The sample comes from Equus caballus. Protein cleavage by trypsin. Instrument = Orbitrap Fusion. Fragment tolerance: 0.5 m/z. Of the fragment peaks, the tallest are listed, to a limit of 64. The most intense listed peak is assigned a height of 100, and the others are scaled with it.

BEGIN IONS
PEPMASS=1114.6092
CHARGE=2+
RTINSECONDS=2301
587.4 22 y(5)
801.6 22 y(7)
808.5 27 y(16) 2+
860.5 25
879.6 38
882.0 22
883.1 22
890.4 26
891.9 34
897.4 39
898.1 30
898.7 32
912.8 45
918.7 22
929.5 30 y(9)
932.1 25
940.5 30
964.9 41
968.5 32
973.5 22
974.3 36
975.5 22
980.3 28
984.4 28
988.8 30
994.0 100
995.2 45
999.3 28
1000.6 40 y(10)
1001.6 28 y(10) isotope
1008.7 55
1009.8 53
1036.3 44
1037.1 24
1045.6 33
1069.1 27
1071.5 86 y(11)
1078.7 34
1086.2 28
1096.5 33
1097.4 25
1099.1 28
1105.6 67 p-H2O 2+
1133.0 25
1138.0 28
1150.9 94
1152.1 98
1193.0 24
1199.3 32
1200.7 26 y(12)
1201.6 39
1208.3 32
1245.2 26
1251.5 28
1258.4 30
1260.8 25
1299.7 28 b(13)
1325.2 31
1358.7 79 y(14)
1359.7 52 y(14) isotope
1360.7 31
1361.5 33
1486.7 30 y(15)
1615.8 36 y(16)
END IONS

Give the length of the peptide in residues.
The peptide is 22 residues long.

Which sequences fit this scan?
1) AVLTIDEKGTEAAGATIVEAIR (near certain, 99%)

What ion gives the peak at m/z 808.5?
The peak at m/z 808.5 comes from y(16) 2+, that is, the last 16 residues (EKGTEAAGATIVEAIR), charge 2+.

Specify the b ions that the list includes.
b13.

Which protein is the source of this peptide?
Serpin family A member 1 (SERPINA1, F7CYP1), residues 363 to 384.